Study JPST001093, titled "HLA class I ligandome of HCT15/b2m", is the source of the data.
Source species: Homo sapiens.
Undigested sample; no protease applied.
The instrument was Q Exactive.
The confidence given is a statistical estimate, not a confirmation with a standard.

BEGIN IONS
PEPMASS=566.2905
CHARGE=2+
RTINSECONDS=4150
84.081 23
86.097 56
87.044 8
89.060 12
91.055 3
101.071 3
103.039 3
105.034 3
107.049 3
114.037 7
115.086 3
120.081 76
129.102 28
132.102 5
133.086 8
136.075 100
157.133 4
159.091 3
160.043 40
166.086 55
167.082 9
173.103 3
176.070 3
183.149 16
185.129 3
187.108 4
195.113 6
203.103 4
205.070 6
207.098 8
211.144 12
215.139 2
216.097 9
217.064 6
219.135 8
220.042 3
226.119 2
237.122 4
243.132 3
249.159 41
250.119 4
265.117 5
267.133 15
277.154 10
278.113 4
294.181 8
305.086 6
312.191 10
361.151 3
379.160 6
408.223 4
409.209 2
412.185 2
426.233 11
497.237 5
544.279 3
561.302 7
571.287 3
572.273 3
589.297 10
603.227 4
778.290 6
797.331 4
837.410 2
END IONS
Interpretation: KFSEPLYTF
Estimated confidence: very likely
Molecular formula: C56H78N10O15 | Monoisotopic mass: 1130.5648 Da | Error: +1.4 ppm | Share of listed intensity explained: 60% | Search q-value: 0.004 | Protein match: Protocadherin Fat 2 (FAT2, Q9NYQ8) | Position in protein: 2690-2698 | Taxon: Homo sapiens
Peak assignments:
84.081 Imm-K-NH3
86.097 Imm-L/I
120.081 Imm-F
136.075 Imm-Y
166.086 y1+
183.149 int. PL-CO
211.144 int. PL
237.122 int. YT-CO
249.159 int. LY-CO
265.117 int. YT
267.133 y2+
277.154 int. LY
412.185 y3-H2O+
561.302 a5+
571.287 b5-H2O+
572.273 b5-NH3+
589.297 b5+